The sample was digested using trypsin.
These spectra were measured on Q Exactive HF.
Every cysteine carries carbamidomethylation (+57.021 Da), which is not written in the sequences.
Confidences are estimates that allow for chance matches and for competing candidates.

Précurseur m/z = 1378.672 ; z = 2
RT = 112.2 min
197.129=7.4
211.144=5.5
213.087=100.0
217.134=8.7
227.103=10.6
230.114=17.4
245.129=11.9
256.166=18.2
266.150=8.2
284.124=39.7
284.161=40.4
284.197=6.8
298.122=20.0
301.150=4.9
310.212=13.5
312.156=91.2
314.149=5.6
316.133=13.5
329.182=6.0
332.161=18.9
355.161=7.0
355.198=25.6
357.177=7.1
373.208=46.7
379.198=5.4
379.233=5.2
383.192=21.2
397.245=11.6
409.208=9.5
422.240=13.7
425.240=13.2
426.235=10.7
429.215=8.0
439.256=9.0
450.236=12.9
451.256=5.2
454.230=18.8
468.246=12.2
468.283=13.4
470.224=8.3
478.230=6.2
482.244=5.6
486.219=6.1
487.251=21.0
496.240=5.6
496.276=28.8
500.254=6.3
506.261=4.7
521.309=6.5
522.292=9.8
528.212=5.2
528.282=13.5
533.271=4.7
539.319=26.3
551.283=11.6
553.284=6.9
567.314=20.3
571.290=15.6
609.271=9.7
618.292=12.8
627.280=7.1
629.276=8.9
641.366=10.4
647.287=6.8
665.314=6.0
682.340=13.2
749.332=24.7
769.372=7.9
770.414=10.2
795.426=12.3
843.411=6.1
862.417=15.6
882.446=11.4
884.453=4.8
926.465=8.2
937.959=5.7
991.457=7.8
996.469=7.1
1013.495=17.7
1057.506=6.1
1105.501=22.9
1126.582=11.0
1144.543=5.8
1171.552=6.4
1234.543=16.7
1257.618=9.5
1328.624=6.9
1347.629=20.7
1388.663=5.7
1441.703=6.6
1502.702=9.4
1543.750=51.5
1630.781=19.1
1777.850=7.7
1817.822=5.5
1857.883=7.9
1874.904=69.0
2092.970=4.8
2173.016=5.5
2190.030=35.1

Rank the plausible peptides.
LAAPDVPSMPFSPVLENEIMMNPEK, probability 0.99

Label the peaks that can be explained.
256.166 is b(3) | 266.150 is int VPS-H2O | 284.124 is int APD | 284.161 is int VPS | 298.122 is int PSM-H2O | 310.212 is int PVL | 312.156 is int PDV | 314.149 is int PFS-H2O | 316.133 is int PSM | 332.161 is int PFS | 355.161 is int AAPD | 355.198 is y(3)-H2O | 357.177 is int LEN | 373.208 is y(3) | 383.192 is int APDV | 397.245 is int SPVL | 409.208 is int PDVP | 429.215 is int PFSP | 439.256 is int PVLE | 450.236 is b(5)-H2O | 468.246 is b(5) | 470.224 is y(4)-NH3 | 486.219 is int LENE | 487.251 is y(4) | 496.240 is int PDVPS | 528.282 is int PFSPV | 539.319 is a(6) | 567.314 is b(6) | 618.292 is y(5) | 627.280 is int PDVPSM | 641.366 is int PFSPVL | 647.287 is int PSMPFS | 682.340 is int PVLENE | 749.332 is y(6) | 862.417 is y(7) | 882.446 is b(9) | 937.959 is y(16) 2+ | 991.457 is y(8) | 1105.501 is y(9) | 1234.543 is y(10) | 1347.629 is y(11) | 1543.750 is y(13) | 1630.781 is y(14) | 1777.850 is y(15) | 1857.883 is y(16)-NH3 | 1874.904 is y(16) | 2092.970 is y(18) | 2173.016 is y(19)-NH3 | 2190.030 is y(19)

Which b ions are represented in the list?
b3, b5, b6 and b9.

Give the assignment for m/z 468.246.
Peak at m/z 468.246, assigned b(5): the first 5 residues (LAAPD), charge 1+.

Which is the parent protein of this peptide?
Pyruvate dehydrogenase E1 component subunit beta (bfmBAB, A0AAJ4YUR9), residues 292 to 316 (other genes whose proteins hold it: 6).